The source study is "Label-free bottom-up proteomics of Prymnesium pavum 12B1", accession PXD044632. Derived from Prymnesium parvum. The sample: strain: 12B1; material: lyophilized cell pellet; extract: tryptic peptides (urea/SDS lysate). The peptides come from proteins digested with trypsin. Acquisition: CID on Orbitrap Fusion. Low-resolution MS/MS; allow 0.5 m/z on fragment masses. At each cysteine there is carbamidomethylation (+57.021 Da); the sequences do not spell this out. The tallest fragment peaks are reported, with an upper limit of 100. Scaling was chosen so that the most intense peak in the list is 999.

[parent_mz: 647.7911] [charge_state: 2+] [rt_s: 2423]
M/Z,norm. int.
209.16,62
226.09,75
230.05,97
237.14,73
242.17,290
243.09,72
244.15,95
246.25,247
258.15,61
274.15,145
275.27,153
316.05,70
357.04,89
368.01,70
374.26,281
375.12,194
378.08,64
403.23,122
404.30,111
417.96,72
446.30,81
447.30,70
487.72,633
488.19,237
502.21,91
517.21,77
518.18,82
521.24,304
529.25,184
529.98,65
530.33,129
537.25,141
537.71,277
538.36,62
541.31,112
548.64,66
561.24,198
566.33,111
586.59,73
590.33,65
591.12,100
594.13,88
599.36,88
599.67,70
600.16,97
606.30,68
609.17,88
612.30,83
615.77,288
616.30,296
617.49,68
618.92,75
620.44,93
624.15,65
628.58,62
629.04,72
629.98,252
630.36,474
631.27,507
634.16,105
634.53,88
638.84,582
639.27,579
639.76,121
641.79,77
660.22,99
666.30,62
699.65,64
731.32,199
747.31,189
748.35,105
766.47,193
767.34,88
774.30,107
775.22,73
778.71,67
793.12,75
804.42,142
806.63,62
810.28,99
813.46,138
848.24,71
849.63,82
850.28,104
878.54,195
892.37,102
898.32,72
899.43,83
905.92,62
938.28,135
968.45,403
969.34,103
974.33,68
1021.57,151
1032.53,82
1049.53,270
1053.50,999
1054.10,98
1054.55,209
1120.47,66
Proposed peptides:
1. LQDCEQFQAR | very high, 99%
Mods: only the fixed ones; Formula: C53H83N17O19S; Bond coverage: 6 of 9; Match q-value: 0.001; Organism: Prymnesium parvum; Order taken from the database: L1-Q2, D3-C4, E5-Q6
Assignments: b2 = 242.17, y2 = 246.25, y3 = 374.26, b4 = 517.21, y4 = 521.24, precursor-H2O 2+ = 638.84, b6 = 774.30, b8 = 1049.53, y8 = 1053.50, b9 = 1120.47